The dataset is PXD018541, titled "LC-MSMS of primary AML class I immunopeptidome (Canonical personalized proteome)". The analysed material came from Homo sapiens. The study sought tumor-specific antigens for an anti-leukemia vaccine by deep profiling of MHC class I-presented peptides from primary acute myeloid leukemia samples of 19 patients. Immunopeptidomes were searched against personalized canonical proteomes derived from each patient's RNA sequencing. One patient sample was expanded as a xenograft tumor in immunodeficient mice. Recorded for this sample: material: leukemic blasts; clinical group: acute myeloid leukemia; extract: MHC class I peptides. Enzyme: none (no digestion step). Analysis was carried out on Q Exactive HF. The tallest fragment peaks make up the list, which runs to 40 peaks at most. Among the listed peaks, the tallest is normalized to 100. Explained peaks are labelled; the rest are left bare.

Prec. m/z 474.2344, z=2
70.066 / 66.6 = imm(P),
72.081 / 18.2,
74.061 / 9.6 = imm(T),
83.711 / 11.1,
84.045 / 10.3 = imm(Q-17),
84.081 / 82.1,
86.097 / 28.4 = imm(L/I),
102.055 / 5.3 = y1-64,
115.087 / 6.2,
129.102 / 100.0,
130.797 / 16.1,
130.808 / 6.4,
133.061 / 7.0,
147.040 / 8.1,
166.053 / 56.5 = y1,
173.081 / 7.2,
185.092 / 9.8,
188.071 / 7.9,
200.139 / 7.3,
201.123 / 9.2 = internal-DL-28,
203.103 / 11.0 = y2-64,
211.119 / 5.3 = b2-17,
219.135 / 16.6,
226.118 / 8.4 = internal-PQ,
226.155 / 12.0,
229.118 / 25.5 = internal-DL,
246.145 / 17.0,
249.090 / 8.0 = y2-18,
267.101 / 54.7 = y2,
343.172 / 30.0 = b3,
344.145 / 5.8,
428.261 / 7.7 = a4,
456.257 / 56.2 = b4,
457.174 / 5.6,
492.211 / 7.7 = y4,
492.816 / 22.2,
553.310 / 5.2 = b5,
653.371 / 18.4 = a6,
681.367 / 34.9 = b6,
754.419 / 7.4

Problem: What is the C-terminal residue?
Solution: Methionine, M.

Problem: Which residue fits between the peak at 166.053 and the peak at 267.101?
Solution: Gap of 101.048 observed, consistent with residue mass 101.048 for threonine (T).

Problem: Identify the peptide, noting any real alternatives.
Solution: ARDLPQTM[Oxidation], probability 99%